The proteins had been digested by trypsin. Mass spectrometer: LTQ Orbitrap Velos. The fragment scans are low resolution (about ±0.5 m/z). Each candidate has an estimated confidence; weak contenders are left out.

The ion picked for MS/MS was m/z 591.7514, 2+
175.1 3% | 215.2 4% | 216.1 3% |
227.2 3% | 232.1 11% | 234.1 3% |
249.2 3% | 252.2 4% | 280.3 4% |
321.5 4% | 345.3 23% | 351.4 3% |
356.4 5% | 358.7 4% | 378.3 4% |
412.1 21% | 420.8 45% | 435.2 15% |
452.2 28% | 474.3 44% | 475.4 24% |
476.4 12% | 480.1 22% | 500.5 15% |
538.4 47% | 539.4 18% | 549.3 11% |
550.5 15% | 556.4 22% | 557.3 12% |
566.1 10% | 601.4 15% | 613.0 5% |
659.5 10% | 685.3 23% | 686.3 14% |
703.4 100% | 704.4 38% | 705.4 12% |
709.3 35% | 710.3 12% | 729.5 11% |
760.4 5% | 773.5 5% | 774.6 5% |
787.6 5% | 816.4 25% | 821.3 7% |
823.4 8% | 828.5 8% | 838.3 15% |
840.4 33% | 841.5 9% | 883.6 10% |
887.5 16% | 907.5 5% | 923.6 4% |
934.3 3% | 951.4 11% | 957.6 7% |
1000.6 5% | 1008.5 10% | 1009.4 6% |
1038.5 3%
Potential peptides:
  C[+57.0215]AQ[-17.0265]HNDELGR - 0.75
Precursor neutral mass: 1181.488 Da
Identified fragments: 175.1 -> y1, 215.2 -> y2-NH3, 232.1 -> b2 or y2, 345.3 -> y3, 420.8 -> y7++, 452.2 -> a4, 474.3 -> y4, 480.1 -> b4, 685.3 -> y6-H2O, 703.4 -> y6, 704.4 -> y6 isotope, 709.3 -> b6, 710.3 -> b6 isotope, 821.3 -> b7-NH3, 823.4 -> y7-NH3, 838.3 -> b7, 840.4 -> y7, 841.5 -> y7 isotope, 951.4 -> y8 or b8, 1008.5 -> b9, 1009.4 -> b9 isotope